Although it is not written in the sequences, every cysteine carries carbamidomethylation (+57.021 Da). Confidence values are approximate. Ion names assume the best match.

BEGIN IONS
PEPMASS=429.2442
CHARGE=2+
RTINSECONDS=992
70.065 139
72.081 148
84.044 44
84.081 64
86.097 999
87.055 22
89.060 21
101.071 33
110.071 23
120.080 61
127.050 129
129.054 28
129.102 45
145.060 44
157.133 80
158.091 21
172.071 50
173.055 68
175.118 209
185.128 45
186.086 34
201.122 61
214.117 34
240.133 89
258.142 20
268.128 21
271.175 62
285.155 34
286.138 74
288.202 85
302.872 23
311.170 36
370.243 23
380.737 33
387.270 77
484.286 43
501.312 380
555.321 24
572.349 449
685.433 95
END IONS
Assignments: 72.081 is immonium V, 86.097 is immonium L/I, 87.055 is immonium N, 145.060 is a2, 157.133 is int LA-CO, 158.091 is y1-NH3, 173.055 is b2, 175.118 is y1, 185.128 is int LA, 186.086 is int AN, 214.117 is int NV, 258.142 is a3, 268.128 is b3-H2O, 271.175 is y2-NH3, 285.155 is int ANV, 286.138 is b3, 288.202 is y2, 370.243 is y3-NH3, 387.270 is y3, 484.286 is y4-NH3, 501.312 is y4, 555.321 is y5-NH3, 572.349 is y5, 685.433 is y6
Likeliest peptide: GN(+0.98)LANVIR
Confidence: 98%
Calculated monoisotopic mass: 856.4767 Da
Mass error: -3.3 ppm
Precursor neutral mass: 856.474 Da
Stretches of unproven order: G1-N2

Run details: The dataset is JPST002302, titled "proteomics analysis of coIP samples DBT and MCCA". The specimen is from Mus musculus. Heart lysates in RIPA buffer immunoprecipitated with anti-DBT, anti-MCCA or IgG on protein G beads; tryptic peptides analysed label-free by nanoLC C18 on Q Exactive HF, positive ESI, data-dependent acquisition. Sample conditions: genotype: wild type; treatment: anti-DBT antibody pull-down. Digestion of the proteins employed trypsin. Fragmentation was done with HCD.